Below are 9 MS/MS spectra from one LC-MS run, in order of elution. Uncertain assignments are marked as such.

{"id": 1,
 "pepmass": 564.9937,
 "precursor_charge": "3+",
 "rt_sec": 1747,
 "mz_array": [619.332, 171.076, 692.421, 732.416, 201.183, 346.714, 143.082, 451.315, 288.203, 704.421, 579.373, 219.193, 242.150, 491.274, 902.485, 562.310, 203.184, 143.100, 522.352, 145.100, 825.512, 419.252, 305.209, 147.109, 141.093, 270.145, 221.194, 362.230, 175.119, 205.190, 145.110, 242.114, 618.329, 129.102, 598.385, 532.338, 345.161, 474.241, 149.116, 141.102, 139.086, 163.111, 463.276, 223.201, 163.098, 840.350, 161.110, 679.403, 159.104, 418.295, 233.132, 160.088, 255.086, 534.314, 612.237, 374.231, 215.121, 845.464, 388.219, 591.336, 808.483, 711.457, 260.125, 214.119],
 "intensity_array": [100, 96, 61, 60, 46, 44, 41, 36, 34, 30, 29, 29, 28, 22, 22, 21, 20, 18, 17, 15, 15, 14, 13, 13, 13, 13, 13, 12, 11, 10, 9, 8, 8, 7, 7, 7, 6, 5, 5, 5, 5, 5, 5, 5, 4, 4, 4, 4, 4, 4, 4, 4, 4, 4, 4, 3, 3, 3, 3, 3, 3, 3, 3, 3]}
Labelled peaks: y1 451.32; y2 522.35; y3 579.37; y4 692.42; y4²⁺ 346.71; b1 362.23; b2 491.27; b3 562.31; b4 619.33; b5 732.42; b6 845.46; b7 902.49; a2 463.28; a3 534.31; a4 591.34; a5 704.42; int. P(+15.99)G-CO 143.08; int. P(+15.99)G 171.08; int. P(+15.99)GA 242.11; int. AGI 242.15; int. P(+15.99)GV 270.15; whole tag 305.21
Possible sequences: {"(+304.21)-GEAGIP(+15.99)GVP(+15.99)GAK(+304.21)": 0.90}

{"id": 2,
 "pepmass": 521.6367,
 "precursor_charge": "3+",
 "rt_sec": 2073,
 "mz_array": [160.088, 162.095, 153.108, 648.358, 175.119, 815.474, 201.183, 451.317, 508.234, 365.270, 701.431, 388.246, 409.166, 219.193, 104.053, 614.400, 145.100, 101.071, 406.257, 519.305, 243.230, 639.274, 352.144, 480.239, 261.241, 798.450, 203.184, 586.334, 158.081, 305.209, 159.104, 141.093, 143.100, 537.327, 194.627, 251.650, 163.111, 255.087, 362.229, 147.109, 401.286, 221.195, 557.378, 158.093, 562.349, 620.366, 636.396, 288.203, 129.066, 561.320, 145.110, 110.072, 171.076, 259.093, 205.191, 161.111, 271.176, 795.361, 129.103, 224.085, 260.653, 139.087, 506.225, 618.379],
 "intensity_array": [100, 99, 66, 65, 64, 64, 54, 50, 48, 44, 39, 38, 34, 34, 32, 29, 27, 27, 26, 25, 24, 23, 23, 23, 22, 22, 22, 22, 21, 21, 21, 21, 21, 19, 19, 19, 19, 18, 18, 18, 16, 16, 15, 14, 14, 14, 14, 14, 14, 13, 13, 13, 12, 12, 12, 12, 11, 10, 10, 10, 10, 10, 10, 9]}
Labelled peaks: y1 175.12; y2 288.20; y3 401.29; y5 557.38; y6 614.40; y7 701.43; y8 815.47; b1 406.26; b3 648.36; y1-NH3 158.09; y2-NH3 271.18; y8-NH3 798.45; a3 620.37; immonium Q 101.07
Possible sequences: {"(+304.21)-TNQVNSGGVLLR isolated at M+1": 0.99}

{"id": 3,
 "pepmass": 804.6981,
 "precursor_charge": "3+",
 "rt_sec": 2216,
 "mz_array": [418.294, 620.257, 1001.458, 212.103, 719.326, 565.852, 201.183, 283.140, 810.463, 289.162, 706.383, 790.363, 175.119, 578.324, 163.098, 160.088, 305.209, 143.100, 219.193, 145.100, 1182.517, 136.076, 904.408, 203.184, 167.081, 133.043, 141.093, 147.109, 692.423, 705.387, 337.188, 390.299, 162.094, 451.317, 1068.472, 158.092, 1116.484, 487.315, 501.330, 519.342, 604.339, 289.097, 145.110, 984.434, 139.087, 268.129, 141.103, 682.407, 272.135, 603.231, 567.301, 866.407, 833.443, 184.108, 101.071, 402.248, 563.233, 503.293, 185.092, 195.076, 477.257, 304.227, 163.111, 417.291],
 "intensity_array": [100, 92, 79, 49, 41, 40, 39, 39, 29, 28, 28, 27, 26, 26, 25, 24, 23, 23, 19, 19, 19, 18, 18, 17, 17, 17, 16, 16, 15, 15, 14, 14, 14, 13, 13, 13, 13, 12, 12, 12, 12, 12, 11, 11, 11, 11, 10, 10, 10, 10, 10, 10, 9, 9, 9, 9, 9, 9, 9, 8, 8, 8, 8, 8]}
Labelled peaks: y1 175.12; y2 289.16; y4 563.23; y5 620.26; y6 719.33; y7 790.36; y8 904.41; y9 1001.46; y10 1116.48; b1 418.29; b2 578.32; b3 706.38; b4 866.41; b6 1068.47; b7 1182.52; y1-NH3 158.09; y2-NH3 272.14; y5-NH3 603.23; y9-NH3 984.43; a1 390.30; int. PN-CO 184.11; int. PN 212.10; int. PNA 283.14; int. C(+57.02)Q 289.10; immonium Q 101.07; immonium C(cam) 133.04
Possible sequences: {"(+304.21)-LC(+57.02)QC(+57.02)SDNIDPNAVGNC(+57.02)NR isolated at M+1": 0.99}

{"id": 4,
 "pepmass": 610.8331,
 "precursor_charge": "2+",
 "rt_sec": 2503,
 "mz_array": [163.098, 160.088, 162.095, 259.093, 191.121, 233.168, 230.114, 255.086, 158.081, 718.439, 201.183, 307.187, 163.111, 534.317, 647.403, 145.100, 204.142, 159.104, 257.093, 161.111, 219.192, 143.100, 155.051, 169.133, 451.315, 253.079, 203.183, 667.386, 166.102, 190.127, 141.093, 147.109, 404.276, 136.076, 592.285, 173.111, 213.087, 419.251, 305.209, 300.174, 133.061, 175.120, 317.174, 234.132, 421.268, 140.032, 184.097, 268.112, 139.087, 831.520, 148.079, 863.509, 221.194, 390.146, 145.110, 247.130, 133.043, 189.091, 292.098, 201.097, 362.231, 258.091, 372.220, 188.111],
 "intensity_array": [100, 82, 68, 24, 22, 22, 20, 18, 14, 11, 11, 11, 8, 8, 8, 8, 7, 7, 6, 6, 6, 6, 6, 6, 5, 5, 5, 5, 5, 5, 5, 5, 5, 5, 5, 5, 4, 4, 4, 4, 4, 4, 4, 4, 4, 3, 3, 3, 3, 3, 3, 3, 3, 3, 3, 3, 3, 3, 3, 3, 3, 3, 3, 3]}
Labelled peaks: y1 133.06; y2 230.11; y3 390.15; b2 534.32; b3 647.40; b4 718.44; b5 831.52; y2-NH3 213.09; immonium C(cam) 133.04
Possible sequences: {"(+304.21)-TQIAIC(+57.02)PN": 0.75}

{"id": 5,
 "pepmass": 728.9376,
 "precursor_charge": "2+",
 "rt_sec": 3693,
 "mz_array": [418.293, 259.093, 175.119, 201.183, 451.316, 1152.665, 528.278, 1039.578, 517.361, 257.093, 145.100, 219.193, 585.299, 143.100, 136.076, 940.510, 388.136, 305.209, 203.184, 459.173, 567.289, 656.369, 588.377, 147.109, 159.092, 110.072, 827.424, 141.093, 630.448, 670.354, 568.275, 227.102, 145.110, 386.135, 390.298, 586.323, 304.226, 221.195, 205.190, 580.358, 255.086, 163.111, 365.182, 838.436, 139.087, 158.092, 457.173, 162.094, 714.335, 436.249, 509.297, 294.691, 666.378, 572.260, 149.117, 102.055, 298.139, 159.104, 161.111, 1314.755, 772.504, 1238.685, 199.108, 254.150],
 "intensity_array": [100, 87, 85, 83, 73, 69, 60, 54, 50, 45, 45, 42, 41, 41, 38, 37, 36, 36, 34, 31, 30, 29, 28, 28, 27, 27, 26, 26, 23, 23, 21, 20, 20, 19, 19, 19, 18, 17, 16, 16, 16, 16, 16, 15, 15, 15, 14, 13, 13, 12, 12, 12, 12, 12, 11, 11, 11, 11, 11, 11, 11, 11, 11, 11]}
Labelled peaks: y1 175.12; y4 528.28; y5 585.30; y6 714.34; y7 827.42; y8 940.51; y9 1039.58; b1 418.29; b2 517.36; b3 630.45; y1-NH3 158.09; y5-H2O 567.29; y5-NH3 568.28; a1 390.30; immonium E 102.06
Possible sequences: {"(+304.21)-LVILEGELE(-18.01)R": 0.45, "(+304.21)-LVILEGE(-18.01)LER": 0.40}
Localization is not certain.

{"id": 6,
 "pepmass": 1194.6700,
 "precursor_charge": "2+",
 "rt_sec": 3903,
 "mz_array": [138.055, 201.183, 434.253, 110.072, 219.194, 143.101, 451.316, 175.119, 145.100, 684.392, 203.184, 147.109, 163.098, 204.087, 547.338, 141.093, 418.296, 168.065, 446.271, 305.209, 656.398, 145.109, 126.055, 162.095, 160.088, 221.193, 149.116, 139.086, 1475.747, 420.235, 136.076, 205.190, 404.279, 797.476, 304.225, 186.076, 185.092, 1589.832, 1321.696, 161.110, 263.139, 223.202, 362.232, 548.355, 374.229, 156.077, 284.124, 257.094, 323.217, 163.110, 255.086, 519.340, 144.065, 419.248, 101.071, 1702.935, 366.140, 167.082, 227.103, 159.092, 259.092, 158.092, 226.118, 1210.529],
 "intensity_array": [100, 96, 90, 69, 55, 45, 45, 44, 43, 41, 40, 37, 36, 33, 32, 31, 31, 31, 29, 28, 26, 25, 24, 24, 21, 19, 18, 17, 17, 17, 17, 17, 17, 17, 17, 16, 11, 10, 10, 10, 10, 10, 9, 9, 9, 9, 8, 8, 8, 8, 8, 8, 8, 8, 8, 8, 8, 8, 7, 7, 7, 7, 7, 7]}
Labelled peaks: y1 175.12; y4 446.27; y13 1475.75; b1 434.25; b2 547.34; b3 684.39; b4 797.48; y1-NH3 158.09; a2 519.34; a3 656.40; immonium Q 101.07; immonium H 110.07; whole tag 305.21
Possible sequences: {"(+304.21)-ELHLLGVQVQQFQDVATR isolated at M+3": 0.80}

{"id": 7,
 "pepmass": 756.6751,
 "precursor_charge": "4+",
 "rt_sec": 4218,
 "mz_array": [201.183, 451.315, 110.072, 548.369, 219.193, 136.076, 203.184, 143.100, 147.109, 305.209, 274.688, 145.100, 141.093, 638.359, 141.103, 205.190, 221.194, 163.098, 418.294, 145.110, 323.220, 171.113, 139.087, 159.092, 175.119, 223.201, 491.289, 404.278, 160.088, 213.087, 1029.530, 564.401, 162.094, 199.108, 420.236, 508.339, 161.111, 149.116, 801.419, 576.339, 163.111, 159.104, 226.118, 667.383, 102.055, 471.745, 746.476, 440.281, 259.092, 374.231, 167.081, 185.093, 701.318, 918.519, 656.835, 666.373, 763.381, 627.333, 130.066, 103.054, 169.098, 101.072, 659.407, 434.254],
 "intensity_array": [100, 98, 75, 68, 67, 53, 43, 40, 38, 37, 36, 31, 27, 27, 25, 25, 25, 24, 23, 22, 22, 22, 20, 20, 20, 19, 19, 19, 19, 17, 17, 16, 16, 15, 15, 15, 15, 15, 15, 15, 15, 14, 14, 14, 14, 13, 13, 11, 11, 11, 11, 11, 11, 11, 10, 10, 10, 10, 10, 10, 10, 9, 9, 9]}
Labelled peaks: y1 451.32; y2 548.37; y2²⁺ 274.69; y4 746.48; b1 491.29; b2 638.36; b3 801.42; b5 1029.53; b10²⁺ 918.52; int. PAG 226.12; immonium E 102.06; immonium Y 136.08; immonium W 159.09; whole tag 305.21
Possible sequences: {"(+304.21)-WFYIDFGGLK(+304.21)PAGSEPTPK(+304.21) isolated at M+1": 0.90}

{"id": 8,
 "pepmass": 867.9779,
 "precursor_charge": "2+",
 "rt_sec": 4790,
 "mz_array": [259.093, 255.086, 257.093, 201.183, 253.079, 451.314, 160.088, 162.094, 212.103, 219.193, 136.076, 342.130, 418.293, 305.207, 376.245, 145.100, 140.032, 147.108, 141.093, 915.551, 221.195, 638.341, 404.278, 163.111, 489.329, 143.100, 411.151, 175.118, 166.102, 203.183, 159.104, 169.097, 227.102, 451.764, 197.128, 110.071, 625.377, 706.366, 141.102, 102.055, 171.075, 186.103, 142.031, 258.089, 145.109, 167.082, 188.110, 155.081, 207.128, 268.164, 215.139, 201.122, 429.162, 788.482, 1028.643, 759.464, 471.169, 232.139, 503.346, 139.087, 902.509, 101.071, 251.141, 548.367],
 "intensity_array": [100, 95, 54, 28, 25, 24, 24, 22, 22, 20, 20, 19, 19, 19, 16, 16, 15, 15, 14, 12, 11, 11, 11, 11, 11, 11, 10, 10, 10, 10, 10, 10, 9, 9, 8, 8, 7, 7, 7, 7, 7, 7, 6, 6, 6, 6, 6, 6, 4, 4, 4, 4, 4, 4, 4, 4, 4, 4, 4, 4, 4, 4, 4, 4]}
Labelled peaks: b1 404.28; b2 503.35; b5 759.46; b7 915.55; b8 1028.64; immonium Q 101.07; immonium E 102.06
Possible sequences: {"(+304.21)-VVAQGVGIPEDSIF": 0.40}

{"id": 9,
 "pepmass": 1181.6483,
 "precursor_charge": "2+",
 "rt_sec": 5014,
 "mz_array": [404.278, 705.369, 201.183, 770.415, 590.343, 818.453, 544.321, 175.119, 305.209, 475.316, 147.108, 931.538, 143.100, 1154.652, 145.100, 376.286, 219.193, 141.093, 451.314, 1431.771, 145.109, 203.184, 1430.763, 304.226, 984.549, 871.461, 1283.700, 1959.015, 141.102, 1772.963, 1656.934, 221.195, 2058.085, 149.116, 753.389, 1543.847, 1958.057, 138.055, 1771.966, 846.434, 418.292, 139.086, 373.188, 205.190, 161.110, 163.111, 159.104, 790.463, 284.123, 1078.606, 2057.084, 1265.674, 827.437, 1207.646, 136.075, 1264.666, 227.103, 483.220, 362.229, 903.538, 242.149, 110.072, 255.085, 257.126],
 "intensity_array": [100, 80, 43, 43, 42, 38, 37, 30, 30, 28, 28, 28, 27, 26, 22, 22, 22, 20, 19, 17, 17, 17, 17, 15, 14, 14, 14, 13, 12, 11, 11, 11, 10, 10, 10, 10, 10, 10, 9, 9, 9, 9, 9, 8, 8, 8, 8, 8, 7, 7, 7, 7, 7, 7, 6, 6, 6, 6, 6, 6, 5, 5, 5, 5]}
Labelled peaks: y1 175.12; y5 544.32; y7 770.42; y8 871.46; y9 984.55; y11 1154.65; y12 1283.70; y13 1430.76; y14 1543.85; y15 1656.93; y16 1771.97; b1 404.28; b2 475.32; b3 590.34; b4 705.37; b5 818.45; b6 931.54; b7 1078.61; b8 1207.65; b9 1264.67; y7-NH3 753.39; y12-H2O 1265.67; b17-NH3 2057.08; a1 376.29; a5 790.46; a6 903.54; int. PE 227.10; int. QI 242.15; int. GAQ 257.13; int. PEG 284.12; int. PEGAQ 483.22; y13 M+1 1431.77; y16 M+1 1772.96; b17-NH3 M+1 2058.09
Possible sequences: {"(+304.21)-VADDLLFEGLLTPEGAQIR isolated at M+1": 0.99}

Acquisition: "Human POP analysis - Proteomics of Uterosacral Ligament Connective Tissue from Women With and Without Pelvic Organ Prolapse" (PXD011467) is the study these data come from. Species of origin: Homo sapiens. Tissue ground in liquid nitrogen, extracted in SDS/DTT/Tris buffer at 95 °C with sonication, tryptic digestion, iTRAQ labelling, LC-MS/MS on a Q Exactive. Sample conditions: material: uterosacral ligament connective tissue. Protease: trypsin. The spectra were recorded on Q Exactive.